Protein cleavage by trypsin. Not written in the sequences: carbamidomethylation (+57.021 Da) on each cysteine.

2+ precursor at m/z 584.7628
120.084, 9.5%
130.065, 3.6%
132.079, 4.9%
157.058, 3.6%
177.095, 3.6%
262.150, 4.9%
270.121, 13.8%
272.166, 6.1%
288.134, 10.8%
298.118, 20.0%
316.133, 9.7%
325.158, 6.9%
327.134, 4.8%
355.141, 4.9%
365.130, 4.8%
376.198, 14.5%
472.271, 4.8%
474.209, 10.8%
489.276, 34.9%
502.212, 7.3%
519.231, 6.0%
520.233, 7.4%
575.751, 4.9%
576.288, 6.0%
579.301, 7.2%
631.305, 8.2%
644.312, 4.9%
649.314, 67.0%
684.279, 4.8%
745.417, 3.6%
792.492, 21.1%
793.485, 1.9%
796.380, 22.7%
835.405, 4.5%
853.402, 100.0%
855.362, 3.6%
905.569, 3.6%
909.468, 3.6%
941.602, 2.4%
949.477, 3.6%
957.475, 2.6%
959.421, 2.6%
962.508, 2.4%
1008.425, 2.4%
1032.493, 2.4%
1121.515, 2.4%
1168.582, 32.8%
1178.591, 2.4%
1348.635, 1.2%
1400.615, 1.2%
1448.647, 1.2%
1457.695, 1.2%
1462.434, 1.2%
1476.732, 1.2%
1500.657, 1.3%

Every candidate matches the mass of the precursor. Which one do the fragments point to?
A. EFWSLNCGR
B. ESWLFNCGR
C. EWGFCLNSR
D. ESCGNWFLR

C (EWGFCLNSR). Matched b and y fragment ions: 1 for A, 1 for B, 9 for C and 1 for D.

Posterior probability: 99%
Annotated peaks: 853.402 -> y7; 649.314 -> y5; 489.276 -> y4; 796.380 -> y6; 298.118 -> b2-H2O; 376.198 -> y3; 288.134 -> a2; 316.133 -> b2; 120.084 -> immonium F; 631.305 -> y5-H2O; 520.233 -> y8^2; 502.212 -> b4-H2O; 325.158 -> y5^2; 262.150 -> y2; 575.751 -> prec-H2O^2; 355.141 -> b3-H2O; 365.130 -> int(GFC)